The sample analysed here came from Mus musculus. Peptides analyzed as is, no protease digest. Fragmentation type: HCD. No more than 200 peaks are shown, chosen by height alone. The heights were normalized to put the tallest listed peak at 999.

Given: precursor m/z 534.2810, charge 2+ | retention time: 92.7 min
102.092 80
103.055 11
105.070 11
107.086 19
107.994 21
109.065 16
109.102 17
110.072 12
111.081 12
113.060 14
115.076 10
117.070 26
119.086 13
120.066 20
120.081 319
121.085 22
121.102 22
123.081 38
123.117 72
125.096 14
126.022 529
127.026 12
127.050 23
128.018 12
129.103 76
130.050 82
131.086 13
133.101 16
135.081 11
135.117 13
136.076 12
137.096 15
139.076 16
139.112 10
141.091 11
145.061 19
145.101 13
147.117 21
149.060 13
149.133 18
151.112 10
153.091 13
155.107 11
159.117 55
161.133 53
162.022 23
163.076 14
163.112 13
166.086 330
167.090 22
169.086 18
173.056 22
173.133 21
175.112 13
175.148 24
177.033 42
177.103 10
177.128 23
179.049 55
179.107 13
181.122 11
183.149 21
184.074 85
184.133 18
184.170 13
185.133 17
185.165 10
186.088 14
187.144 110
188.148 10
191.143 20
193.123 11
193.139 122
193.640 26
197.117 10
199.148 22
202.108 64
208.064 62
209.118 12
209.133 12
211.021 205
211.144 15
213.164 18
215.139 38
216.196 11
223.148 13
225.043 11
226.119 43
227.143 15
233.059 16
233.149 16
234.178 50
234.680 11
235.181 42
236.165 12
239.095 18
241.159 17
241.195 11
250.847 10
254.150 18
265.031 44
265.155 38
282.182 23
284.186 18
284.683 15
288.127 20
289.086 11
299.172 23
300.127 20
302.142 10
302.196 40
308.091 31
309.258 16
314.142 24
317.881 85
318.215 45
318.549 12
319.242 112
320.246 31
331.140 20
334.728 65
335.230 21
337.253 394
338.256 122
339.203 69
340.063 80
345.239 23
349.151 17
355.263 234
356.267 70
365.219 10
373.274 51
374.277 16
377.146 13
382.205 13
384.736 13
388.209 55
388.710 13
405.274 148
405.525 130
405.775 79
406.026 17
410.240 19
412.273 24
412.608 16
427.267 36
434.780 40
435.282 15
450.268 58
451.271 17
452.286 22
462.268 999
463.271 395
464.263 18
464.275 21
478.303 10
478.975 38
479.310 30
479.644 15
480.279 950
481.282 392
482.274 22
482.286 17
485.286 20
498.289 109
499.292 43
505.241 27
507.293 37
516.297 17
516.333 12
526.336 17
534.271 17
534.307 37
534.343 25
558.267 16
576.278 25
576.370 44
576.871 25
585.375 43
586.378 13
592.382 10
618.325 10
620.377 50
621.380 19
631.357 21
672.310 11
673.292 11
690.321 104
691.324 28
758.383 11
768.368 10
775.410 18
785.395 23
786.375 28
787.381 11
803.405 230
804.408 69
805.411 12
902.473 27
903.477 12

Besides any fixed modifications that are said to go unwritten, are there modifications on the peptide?
No reportable modification.

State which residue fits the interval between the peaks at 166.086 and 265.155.
The residue matching the gap of 99.069 is valine (V), residue mass 99.068.

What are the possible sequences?
GDGFKANLVF, confident, 99%

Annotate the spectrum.
- y1 +F, 166.09
- y2 +V, 265.16
- b2 +GD, 173.06
- b4 +GF, 377.15
- b5 +K, 505.24
- b6 +A, 576.28
- b7 +N, 690.32
- b8 +L, 803.41
- b9 +V, 902.47
- b6-H2O, 558.27
- b7-H2O, 672.31
- b7-NH3, 673.29
- b8-H2O, 785.40
- b8-NH3, 786.38
- a2, 145.06
- a4, 349.15
- a8, 775.41
- imm(F), 120.08
- imm(F) 13C, 121.09
- y1 13C, 167.09
- b7 13C, 691.32
- b8-NH3 13C, 787.38
- b8 13C, 804.41
- b8 13C2, 805.41
- b9 13C, 903.48

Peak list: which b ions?
b2, b4, b5, b6, b7, b8 and b9.

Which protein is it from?
Sterol carrier protein 2 (Scp2, P32020), residues 428 to 437.

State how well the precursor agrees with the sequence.
Referenced to the computed m/z of 534.2796, the error is +2.5 ppm.

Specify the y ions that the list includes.
y1 and y2.